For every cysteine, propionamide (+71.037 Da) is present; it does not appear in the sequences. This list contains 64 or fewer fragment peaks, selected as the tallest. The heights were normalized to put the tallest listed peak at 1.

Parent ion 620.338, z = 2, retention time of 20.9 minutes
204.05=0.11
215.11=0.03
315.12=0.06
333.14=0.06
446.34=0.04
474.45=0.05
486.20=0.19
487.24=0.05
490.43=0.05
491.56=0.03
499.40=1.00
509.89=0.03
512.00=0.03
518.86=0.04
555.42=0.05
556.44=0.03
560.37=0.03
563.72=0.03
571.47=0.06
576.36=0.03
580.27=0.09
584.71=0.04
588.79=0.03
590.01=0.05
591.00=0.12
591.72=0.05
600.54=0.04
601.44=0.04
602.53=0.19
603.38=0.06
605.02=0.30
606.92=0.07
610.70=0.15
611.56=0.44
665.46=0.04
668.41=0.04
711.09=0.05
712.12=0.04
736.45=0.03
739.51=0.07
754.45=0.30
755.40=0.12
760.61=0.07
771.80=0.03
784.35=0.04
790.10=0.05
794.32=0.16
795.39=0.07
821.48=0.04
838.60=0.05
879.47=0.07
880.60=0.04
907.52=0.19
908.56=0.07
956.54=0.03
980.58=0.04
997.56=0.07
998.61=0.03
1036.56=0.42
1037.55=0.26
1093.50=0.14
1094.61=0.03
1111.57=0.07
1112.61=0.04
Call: LESRPPNIEGK (confidence 99%)
PTMs: none; Chemical formula: C53H90N16O18; Calculated mass: 1238.6619 Da; Intensity explained: 63%; Backbone bonds with an ion: 7 of 10; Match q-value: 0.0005; Observed mass: 1238.661 Da; Residues the ladder does not order: L1-E2, S3-R4
Peak identities: 204.05 [y2], 215.11 [a2], 315.12 [y3-H2O], 333.14 [y3], 446.34 [y4], 486.20 [b4], 487.24 [b4 13C], 499.40 [y9²⁺], 560.37 [y5], 611.56 [precursor-H2O²⁺], 736.45 [y7-H2O], 754.45 [y7], 755.40 [y7 13C], 794.32 [b7], 795.39 [b7 13C], 879.47 [a8], 907.52 [b8], 908.56 [b8 13C], 980.58 [y9-NH3], 997.56 [y9], 998.61 [y9 13C], 1036.56 [b9], 1037.55 [b9 13C], 1093.50 [b10], 1094.61 [b10 13C]

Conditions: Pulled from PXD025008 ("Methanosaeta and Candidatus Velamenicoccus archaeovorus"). Sample details: run type: fraction series; organism: Methanosaeta and Candidatus Velamenicoccus archaeovorus (enrichment culture); material: cells; medium: methanogenic medium with limonene as carbon source; extract: 10 000 S pellet (10kS cells); fraction: gel slice 02. The proteins had been digested by trypsin. Fragmentation by CID; spectra measured on LTQ Orbitrap Velos. The fragment scans are low resolution (about ±0.5 m/z).